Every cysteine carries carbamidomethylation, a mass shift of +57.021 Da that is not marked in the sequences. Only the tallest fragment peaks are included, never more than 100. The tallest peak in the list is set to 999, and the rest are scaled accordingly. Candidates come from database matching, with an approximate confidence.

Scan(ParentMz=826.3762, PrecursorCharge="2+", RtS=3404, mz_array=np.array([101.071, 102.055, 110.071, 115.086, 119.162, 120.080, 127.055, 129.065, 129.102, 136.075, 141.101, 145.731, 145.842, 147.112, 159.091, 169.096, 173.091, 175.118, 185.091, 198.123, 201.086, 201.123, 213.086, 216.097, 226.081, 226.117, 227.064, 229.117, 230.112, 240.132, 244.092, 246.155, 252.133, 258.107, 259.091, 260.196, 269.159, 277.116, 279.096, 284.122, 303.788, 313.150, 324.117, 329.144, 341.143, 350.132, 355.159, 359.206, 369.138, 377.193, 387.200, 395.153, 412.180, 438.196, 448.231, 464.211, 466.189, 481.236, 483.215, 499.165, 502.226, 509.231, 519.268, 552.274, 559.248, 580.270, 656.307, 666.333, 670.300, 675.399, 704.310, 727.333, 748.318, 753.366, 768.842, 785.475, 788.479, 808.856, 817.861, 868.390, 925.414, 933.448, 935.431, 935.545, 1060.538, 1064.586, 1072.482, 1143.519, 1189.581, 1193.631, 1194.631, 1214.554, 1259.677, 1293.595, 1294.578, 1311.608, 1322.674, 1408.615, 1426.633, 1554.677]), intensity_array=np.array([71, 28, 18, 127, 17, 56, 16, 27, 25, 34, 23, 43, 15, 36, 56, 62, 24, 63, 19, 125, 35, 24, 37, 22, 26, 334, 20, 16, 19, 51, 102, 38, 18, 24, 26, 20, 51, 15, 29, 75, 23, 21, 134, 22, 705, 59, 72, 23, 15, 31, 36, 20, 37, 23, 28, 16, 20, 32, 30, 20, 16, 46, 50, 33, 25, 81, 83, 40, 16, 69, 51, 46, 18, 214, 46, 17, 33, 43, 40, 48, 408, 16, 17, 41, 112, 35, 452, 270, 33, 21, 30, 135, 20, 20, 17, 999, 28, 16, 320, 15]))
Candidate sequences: {"PQDPAAFGDSFAAMAR": "secure, 99%"}
Mods: none
Formula: C72H106N20O23S
Calculated mass: 1650.7460 Da
Bonds covered: 15 of 15
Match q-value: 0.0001
Protein match: Lysosomal alpha-glucosidase-like (LOC116308764, A0A6P8J4W8)
Location: 642-657
Stretches of unproven order: none
Annotation: 175.12 = y1+, 246.16 = y2+, 377.19 = y3+, 448.23 = y4+, 519.27 = y5+, 666.33 = y6+, 753.37 = y7+, 868.39 = y8+, 925.41 = y9+, 1072.48 = y10+, 1143.52 = y11+, 1214.55 = y12+, 1311.61 = y13+, 656.31 = y13++, 1426.63 = y14+, 1554.68 = y15+, 226.12 = b2+, 341.14 = b3+, 438.20 = b4+, 509.23 = b5+, 580.27 = b6+, 727.33 = b7+, 1293.60 = y13-H2O+, 1294.58 = y13-NH3+, 1408.62 = y14-H2O+, 768.84 = y15-H2O++, 324.12 = b3-NH3+, 198.12 = a2+, 313.15 = a3+, 481.24 = a5+, 552.27 = a6+, 817.86 = p-NH3++, 141.10 = int(PA-CO), 169.10 = int(PA), 185.09 = int(DP-CO), 213.09 = int(DP), 216.10 = int(QD-CO), 240.13 = int(PAA), 244.09 = int(QD), 284.12 = int(DPA), 350.13 = int(DSF), 355.16 = int(DPAA), 387.20 = int(PAAF), 412.18 = int(QDPA), 559.25 = int(PAAFGD), 101.07 = immonium Q, 120.08 = immonium F

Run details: Source species: Actinia fragacea. Digestion was done with trypsin. Instrument: Q Exactive HF, HCD.